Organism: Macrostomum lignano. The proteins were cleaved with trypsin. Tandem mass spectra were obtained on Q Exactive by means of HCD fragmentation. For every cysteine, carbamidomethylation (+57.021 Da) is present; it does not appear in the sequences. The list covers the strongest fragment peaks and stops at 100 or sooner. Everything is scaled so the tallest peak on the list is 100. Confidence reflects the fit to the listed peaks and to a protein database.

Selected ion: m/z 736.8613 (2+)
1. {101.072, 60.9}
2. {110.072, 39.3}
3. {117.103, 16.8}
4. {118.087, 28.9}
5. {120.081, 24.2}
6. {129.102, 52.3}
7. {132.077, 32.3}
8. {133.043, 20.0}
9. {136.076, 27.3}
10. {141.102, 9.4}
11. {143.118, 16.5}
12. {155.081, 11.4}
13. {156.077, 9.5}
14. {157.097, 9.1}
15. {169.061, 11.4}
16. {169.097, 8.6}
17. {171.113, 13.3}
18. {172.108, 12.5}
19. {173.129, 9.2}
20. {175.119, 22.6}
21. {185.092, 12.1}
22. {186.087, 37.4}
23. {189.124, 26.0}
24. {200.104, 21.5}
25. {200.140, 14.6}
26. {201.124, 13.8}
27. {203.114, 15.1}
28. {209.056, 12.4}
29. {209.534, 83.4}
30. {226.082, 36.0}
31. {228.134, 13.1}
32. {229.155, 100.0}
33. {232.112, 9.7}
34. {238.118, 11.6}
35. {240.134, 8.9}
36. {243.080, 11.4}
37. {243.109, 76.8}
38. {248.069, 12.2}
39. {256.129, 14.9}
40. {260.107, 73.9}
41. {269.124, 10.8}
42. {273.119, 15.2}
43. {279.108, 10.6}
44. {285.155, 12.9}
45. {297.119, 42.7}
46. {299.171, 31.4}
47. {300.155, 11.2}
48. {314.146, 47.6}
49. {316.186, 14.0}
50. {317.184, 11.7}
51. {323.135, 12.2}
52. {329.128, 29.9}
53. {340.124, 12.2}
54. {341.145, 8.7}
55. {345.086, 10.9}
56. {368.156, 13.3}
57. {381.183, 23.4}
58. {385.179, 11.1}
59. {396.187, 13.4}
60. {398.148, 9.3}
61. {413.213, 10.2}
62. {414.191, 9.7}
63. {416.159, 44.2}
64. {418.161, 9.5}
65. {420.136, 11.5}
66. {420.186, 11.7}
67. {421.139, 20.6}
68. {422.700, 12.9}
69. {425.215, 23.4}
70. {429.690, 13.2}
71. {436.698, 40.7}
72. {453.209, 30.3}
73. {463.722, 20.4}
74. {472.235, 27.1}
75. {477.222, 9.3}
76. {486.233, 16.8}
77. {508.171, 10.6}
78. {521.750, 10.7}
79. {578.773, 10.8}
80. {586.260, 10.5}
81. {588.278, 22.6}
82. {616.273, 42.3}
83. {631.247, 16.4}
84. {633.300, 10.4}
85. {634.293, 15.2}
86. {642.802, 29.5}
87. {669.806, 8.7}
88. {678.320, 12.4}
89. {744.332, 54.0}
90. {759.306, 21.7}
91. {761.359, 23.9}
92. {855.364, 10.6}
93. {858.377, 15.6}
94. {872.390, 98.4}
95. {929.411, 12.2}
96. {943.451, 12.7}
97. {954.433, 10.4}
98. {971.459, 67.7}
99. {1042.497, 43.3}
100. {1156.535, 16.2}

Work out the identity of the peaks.
y1: 118.09
y2: 189.12
y3: 317.18
b2: 201.12
b4: 453.21
b5: 616.27
b6: 744.33
b7: 872.39
b7++: 436.70
b8: 971.46
b8++: 486.23
b9: 1042.50
b9++: 521.75
b10: 1156.54
b10++: 578.77
b11++: 642.80
b12++: 678.32
y2-H2O: 171.11
y3-H2O: 299.17
y3-NH3: 300.16
y4-H2O: 413.21
b7-NH3: 855.36
b8-NH3: 954.43
b11-NH3++: 634.29
b12-NH3++: 669.81
a2: 173.13
a4: 425.22
a5: 588.28
int(VAN): 285.16
int(ANQ): 314.15
int(SDH): 340.12
int(DHY): 416.16
int(YQQ): 420.19
Imm-Q: 101.07
Imm-H: 110.07
Imm-Y: 136.08

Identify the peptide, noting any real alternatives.
ISDHYQQVANQAV
Probability: 0.99

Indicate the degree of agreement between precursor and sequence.
The computed m/z is 736.8601; the error is therefore +1.7 ppm.

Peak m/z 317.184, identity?
That's y3 at m/z 317.184, in other words the last 3 residues (QAV), charge 1+.

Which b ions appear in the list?
b2, b4, b5, b6, b7, b8, b9, b10, b11 and b12.

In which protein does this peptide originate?
FAD-binding PCMH-type domain-containing protein (A0A1I8HM24), residues 369 to 381 (shared; other genes: 12).